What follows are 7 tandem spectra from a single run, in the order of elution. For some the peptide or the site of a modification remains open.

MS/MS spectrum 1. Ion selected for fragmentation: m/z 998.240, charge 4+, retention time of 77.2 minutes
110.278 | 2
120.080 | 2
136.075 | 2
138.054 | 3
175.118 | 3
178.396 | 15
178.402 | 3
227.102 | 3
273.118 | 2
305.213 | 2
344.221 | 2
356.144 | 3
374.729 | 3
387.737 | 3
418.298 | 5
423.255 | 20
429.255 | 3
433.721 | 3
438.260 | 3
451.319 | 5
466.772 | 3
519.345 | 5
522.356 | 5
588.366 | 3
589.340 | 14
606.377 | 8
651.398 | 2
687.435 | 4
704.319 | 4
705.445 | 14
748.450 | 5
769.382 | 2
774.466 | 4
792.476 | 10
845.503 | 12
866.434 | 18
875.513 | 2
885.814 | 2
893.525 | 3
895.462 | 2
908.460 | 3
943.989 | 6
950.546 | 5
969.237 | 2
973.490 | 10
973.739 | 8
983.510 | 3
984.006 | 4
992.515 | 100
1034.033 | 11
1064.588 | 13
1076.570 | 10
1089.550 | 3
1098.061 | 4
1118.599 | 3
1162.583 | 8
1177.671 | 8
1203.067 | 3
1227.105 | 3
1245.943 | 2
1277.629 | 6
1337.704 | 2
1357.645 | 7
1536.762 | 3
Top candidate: (tmtpro)-ITSVSTGNLC(cam)TEEQT(ph)PPPRPEAYPIPTQTYTR isolated at M+1
Reliability: 99%
Backbone bonds with an ion: 18 of 31; From protein: Afadin (AFDN, P55196); Neutral mass: 3988.931 Da (M+1 peak)
Peaks accounted for:
- 175.118: y1 +R
- 769.382: y6
- 866.434: y7 +P
- 433.721: y7^2+
- 1076.570: y9 +PI
- 1536.762: y13
- 895.462: y15^2+ +PR
- 943.989: y16^2+ +P
- 992.515: y17^2+ +P
- 418.298: b1 +(tmtpro)-I
- 519.345: b2 +T
- 606.377: b3 +S
- 705.445: b4 +V
- 792.476: b5 +S
- 893.525: b6 +T
- 950.546: b7 +G
- 1064.588: b8 +N
- 1177.671: b9 +L
- 1337.704: b10 +C(cam)
- 983.510: y17-H2O^2+
- 984.006: y17-NH3^2+
- 1034.033: y18-H3PO4^2+
- 1098.061: y19-H3PO4^2+
- 1162.583: y20-H3PO4^2+
- 1203.067: y20-NH3^2+
- 1277.629: y22-H3PO4^2+
- 1357.645: y23-H3PO4^2+
- 588.366: b3-H2O
- 687.435: b4-H2O
- 774.466: b5-H2O
- 875.513: b6-H2O
- 973.490: parent-H3PO4^4+
- 227.102: internal PE
- 273.118: internal TGN
- 136.075: imm. Y
- 305.213: tag ion
- 973.739: parent-H3PO4^4+ iso1

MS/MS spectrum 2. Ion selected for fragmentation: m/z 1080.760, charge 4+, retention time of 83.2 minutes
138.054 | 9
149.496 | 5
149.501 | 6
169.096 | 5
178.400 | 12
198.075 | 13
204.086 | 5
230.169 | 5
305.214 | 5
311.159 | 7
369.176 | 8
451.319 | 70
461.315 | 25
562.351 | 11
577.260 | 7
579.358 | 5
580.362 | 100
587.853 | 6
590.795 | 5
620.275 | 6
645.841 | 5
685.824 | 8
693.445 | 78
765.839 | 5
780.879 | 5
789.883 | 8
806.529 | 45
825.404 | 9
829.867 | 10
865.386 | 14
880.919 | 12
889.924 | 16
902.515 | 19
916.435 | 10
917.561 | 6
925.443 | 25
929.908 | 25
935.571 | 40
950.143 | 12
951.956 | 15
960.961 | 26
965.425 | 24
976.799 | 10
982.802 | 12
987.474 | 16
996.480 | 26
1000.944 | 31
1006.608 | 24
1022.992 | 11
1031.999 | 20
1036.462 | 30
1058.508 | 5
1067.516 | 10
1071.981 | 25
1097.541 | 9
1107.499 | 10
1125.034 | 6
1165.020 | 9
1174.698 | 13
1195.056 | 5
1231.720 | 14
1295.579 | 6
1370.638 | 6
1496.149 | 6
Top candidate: (tmtpro)-RPQFS(ph)PTGDC(cam)QAEAAAAAN(deam)GTGGEEDDGPAAELLEK(tmtpro)
Reliability: 60%
Other candidates: (tmtpro)-RPQFS(ph)PTGDC(cam)QAEAAAAANGTGGEEDDGPAAELLEK(tmtpro) isolated at M+1 (prob. 25%)
From protein: HEAT repeat-containing protein 3 (HEATR3, Q7Z4Q2); Neutral mass: 4319.011 Da
Peaks accounted for, assuming the first:
- 451.319: y1 +K(tmtpro)
- 580.362: y2 +E
- 693.445: y3 +L
- 806.529: y4 +L
- 935.571: y5 +E
- 1006.608: y6 +A
- 1174.698: y8 +PA
- 587.853: y8^2+
- 1231.720: y9 +G
- 996.480: y17^2+
- 1125.034: y20^2+ +AAN(deam)
- 461.315: b1 +(tmtpro)-R
- 1097.541: b6
- 1370.638: b9 +TGD
- 685.824: b9^2+
- 765.839: b10^2+ +C(cam)
- 829.867: b11^2+ +Q
- 865.386: b12^2+ +A
- 929.908: b13^2+ +E
- 965.425: b14^2+ +A
- 1000.944: b15^2+ +A
- 1036.462: b16^2+ +A
- 1071.981: b17^2+ +A
- 1107.499: b18^2+ +A
- 1165.020: b19^2+ +N(deam)
- 562.351: y2-H2O
- 917.561: y5-H2O
- 902.515: b5-H3PO4
- 590.795: b7-H2O^2+
- 780.879: b11-H3PO4^2+
- 880.919: b13-H3PO4^2+
- 916.435: b14-H3PO4^2+
- 951.956: b15-H3PO4^2+
- 987.474: b16-H3PO4^2+
- 1022.992: b17-H3PO4^2+
- 1058.508: b18-H3PO4^2+
- 1195.056: b21-H3PO4^2+
- 1496.149: b27-H3PO4^2+
- 169.096: internal PA
- 369.176: internal PAAE
- 305.214: tag ion

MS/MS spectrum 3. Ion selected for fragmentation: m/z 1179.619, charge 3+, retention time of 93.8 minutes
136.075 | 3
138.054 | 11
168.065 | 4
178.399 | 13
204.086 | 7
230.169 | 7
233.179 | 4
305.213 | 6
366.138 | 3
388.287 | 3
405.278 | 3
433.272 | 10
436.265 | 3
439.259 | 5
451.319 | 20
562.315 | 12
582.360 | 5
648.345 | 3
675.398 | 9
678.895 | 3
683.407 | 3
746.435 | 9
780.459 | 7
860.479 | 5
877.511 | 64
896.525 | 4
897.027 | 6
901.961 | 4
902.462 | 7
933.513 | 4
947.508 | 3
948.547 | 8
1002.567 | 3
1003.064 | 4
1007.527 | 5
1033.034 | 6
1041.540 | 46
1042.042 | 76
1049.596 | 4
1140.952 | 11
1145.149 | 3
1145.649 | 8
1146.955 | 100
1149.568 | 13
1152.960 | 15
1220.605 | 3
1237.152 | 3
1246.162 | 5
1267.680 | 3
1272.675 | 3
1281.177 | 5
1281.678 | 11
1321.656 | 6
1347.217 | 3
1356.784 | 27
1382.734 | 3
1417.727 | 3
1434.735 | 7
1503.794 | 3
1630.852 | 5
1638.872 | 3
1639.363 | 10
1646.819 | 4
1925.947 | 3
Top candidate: (tmtpro)-QELANSSDATLPDRPLS(ph)PPLTAPPTMK(tmtpro) isolated at M+1
Reliability: 99%
Backbone bonds with an ion: 20 of 26; From protein: Rap1 GTPase-activating protein 2 (RAP1GAP2, Q684P5); Neutral mass: 3535.835 Da (M+1 peak)
Peaks accounted for:
- 451.319: y1 +K(tmtpro)
- 582.360: y2 +M
- 683.407: y3 +T
- 780.459: y4 +P
- 877.511: y5 +P
- 439.259: y5^2+
- 948.547: y6 +A
- 1049.596: y7 +T
- 1356.784: y10 +PPL
- 678.895: y10^2+
- 433.272: b1 +(tmtpro)-Q
- 562.315: b2 +E
- 675.398: b3 +L
- 746.435: b4 +A
- 860.479: b5 +N
- 947.508: b6 +S
- 1149.568: b8 +SD
- 1220.605: b9 +A
- 1321.656: b10 +T
- 1434.735: b11 +L
- 1646.819: b13 +PD
- 901.961: b14^2+ +R
- 1145.649: y8-NH3
- 896.525: y14-H3PO4^2+
- 1002.567: y16-H3PO4^2+
- 1145.149: y19-H3PO4^2+
- 1041.540: b17-H3PO4^2+
- 1281.177: b22-H3PO4^2+
- 405.278: a1
- 305.213: tag ion
- 897.027: y14-H3PO4^2+ iso1
- 902.462: b14^2+ iso1
- 1003.064: y16-H3PO4^2+ iso1
- 1042.042: b17-H3PO4^2+ iso1
- 1281.678: b22-H3PO4^2+ iso1

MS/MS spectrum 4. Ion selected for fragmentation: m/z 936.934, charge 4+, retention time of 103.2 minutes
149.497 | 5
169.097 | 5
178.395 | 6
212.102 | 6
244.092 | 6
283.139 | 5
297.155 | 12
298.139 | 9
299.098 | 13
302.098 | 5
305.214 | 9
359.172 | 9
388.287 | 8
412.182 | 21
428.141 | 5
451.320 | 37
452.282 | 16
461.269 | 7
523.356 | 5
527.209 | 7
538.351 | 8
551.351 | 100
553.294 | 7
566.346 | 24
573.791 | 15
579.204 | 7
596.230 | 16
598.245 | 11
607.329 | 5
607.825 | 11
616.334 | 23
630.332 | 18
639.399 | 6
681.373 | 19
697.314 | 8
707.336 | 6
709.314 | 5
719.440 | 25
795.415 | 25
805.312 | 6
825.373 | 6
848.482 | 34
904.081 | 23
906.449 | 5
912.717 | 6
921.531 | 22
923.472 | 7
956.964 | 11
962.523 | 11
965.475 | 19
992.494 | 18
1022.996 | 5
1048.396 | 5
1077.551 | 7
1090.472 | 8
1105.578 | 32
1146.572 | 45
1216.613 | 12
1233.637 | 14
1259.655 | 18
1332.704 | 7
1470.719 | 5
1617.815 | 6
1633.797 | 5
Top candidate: (tmtpro)-FVPAENDS(ph)ILMNPAQDGEVQLS(ph)QNDDK(tmtpro) isolated at M+2
Reliability: 50%
Other candidates: (tmtpro)-FVPAENDS(ph)ILMN(deam)PAQDGEVQLS(ph)QNDDK(tmtpro) isolated at M+1 (prob. 35%); (tmtpro)-FVPAENDS(ph)ILMNPAQ(deam)DGEVQLS(ph)QNDDK(tmtpro) isolated at M+1 (prob. 10%)
From protein: TP53-binding protein 1 (TP53BP1, Q12888); Neutral mass: 3743.707 Da (M+2 peak)
Peaks accounted for, assuming the first:
- 451.320: y1 +K(tmtpro)
- 566.346: y2 +D
- 681.373: y3 +D
- 795.415: y4 +N
- 923.472: y5 +Q
- 1090.472: y6 +S(ph)
- 452.282: b1 +(tmtpro)-F
- 551.351: b2 +V
- 719.440: b4 +PA
- 848.482: b5 +E
- 962.523: b6 +N
- 1077.551: b7 +D
- 1470.719: b10 +S(ph)IL
- 906.449: y5-NH3
- 992.494: y6-H3PO4
- 1105.578: y7-H3PO4
- 553.294: y7-H3PO4^2+
- 1233.637: y8-H3PO4
- 1332.704: y9-H3PO4
- 707.336: y9-NH3^2+
- 1633.797: y12-H3PO4
- 965.475: y15-H3PO4^2+
- 1146.572: b8-H3PO4
- 1259.655: b9-H3PO4
- 1617.815: b12-H3PO4
- 523.356: a2
- 169.097: internal PA
- 212.102: internal NP
- 244.092: internal EN
- 283.139: internal NPA
- 297.155: internal PAQ
- 298.139: internal PAE
- 302.098: internal DGE
- 359.172: internal LMN
- 412.182: internal PAEN
- 527.209: internal PAEND
- 598.245: internal PAQDGE
- 305.214: tag ion

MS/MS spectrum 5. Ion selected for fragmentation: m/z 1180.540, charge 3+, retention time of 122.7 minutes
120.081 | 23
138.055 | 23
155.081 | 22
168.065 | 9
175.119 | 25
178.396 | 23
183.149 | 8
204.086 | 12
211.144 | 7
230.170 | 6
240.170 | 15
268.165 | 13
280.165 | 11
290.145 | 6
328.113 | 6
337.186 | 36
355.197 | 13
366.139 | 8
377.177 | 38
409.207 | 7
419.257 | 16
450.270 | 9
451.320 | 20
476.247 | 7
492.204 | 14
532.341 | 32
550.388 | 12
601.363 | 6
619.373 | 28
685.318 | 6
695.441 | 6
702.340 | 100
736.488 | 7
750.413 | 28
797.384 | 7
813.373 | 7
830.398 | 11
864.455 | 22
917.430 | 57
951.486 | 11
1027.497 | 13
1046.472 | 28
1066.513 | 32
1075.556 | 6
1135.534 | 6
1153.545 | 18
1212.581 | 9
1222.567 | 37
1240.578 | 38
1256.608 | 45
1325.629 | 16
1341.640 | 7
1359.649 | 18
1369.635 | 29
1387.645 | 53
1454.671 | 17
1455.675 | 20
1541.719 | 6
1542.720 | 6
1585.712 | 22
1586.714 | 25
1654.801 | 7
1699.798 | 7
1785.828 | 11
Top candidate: (tmtpro)-NISMNSDSSFPGISIMES(ph)PLESQPLDSDR isolated at M+2
Reliability: 99%
Backbone bonds with an ion: 21 of 28; From protein: Serine/threonine-protein kinase greatwall (MASTL, Q96GX5); Neutral mass: 3538.598 Da (M+2 peak)
Peaks accounted for:
- 175.119: y1 +R
- 290.145: y2 +D
- 377.177: y3 +S
- 492.204: y4 +D
- 702.340: y6 +PL
- 830.398: y7 +Q
- 917.430: y8 +S
- 1046.472: y9 +E
- 1256.608: y11 +PL
- 419.257: b1 +(tmtpro)-N
- 532.341: b2 +I
- 619.373: b3 +S
- 750.413: b4 +M
- 864.455: b5 +N
- 951.486: b6 +S
- 1066.513: b7 +D
- 1153.545: b8 +S
- 1240.578: b9 +S
- 1387.645: b10 +F
- 1541.719: b12 +PG
- 1654.801: b13 +I
- 685.318: y6-NH3
- 813.373: y7-NH3
- 1325.629: y12-H3PO4
- 1454.671: y13-H3PO4
- 1585.712: y14-H3PO4
- 1785.828: y16-H3PO4
- 601.363: b3-H2O
- 1135.534: b8-H2O
- 1222.567: b9-H2O
- 1369.635: b10-H2O
- 1212.581: a9
- 1359.649: a10
- 155.081: internal PG
- 183.149: internal PL-CO
- 211.144: internal PL
- 268.165: internal PGI
- 355.197: internal PGIS
- 120.081: imm. F
- 1455.675: y13-H3PO4 iso1
- 1542.720: b12 iso1
- 1586.714: y14-H3PO4 iso1

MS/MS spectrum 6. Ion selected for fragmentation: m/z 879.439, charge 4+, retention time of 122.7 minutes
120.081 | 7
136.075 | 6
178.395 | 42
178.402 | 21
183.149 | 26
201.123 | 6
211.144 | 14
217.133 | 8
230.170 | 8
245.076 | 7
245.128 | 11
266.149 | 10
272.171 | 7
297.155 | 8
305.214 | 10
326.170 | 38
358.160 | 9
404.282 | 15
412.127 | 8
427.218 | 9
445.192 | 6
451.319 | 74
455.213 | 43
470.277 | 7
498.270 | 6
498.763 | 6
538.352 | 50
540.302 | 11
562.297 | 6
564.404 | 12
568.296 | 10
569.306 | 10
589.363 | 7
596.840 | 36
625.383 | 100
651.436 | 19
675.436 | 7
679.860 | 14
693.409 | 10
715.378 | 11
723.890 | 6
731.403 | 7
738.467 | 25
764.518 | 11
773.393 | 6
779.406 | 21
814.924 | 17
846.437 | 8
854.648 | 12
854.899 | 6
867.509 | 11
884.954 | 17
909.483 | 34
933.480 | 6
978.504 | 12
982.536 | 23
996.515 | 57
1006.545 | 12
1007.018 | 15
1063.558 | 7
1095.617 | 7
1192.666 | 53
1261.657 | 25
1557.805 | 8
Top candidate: (tmtpro)-VSTTTDSPVS(ph)PAQAAS(ph)PFIPLDELSSK(tmtpro) isolated at M+1
Reliability: 99%
Backbone bonds with an ion: 12 of 26; From protein: PPP2R1A-PPP2R2A-interacting phosphatase regulator 1 (PABIR1, Q96E09); Neutral mass: 3513.727 Da (M+1 peak)
Peaks accounted for:
- 451.319: y1 +K(tmtpro)
- 538.352: y2 +S
- 625.383: y3 +S
- 738.467: y4 +L
- 867.509: y5 +E
- 982.536: y6 +D
- 1095.617: y7 +L
- 1192.666: y8 +P
- 596.840: y8^2+
- 404.282: b1 +(tmtpro)-V
- 693.409: b4 +STT
- 909.483: b6 +TD
- 996.515: b7 +S
- 978.504: b7-H2O
- 1261.657: b10-H3PO4
- 1557.805: b13-H3PO4
- 183.149: internal IP-CO
- 201.123: internal LS
- 211.144: internal IP
- 217.133: internal PF-CO
- 245.076: internal DE
- 245.128: internal PF
- 297.155: internal PAQ
- 326.170: internal PLD
- 358.160: internal LDE
- 412.127: internal S(ph)PF
- 445.192: internal DELS
- 455.213: internal PLDE
- 568.296: internal PLDEL
- 120.081: imm. F
- 305.214: tag ion

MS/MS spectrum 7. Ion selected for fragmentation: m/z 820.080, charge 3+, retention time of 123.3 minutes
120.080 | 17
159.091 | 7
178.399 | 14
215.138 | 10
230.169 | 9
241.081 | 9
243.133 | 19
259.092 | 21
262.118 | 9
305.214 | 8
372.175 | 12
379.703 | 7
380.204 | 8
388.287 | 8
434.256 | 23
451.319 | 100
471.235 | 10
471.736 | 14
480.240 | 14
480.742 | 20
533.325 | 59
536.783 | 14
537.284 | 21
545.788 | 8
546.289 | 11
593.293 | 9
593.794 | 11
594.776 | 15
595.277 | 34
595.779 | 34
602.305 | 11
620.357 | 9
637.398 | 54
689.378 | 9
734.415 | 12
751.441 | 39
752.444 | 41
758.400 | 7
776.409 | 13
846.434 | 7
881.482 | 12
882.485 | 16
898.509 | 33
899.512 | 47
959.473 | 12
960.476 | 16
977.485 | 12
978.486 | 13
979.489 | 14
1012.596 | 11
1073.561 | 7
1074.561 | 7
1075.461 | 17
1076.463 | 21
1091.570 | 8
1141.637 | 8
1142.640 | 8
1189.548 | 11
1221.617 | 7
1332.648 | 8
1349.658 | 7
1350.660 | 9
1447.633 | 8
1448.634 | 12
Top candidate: (tmtpro)-EVSS(ph)SSNLEEIFNWK(tmtpro) isolated at M+1
Reliability: 55%
Other candidates: (tmtpro)-EVSSS(ph)SNLEEIFNWK(tmtpro) isolated at M+1 (prob. 30%); (tmtpro)-EVSSSS(ph)NLEEIFNWK(tmtpro) isolated at M+1 (prob. 15%)
From protein: Protein ABHD15 (ABHD15, Q6UXT9); Neutral mass: 2457.218 Da (M+1 peak)
Peaks accounted for, assuming the first:
- 451.319: y1 +K(tmtpro)
- 637.398: y2 +W
- 751.441: y3 +N
- 898.509: y4 +F
- 434.256: b1 +(tmtpro)-E
- 533.325: b2 +V
- 620.357: b3 +S
- 1075.461: b7
- 734.415: y3-NH3
- 881.482: y4-NH3
- 689.378: b4-H3PO4
- 776.409: b5-H3PO4
- 977.485: b7-H3PO4
- 372.175: internal LEE
- 120.080: imm. F
- 159.091: imm. W
- 305.214: tag ion
- 752.444: y3 iso1
- 882.485: y4-NH3 iso1
- 899.512: y4 iso1
- 978.486: b7-H3PO4 iso1
- 979.489: b7-H3PO4 iso2
- 1076.463: b7 iso1

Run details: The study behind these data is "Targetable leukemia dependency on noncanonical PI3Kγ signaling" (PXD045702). The material is from Homo sapiens. The sample: extract: phosphopeptide enrichment (Fe-NTA). Protease: trypsin. Fragment spectra were generated by HCD and measured on Orbitrap Fusion Lumos.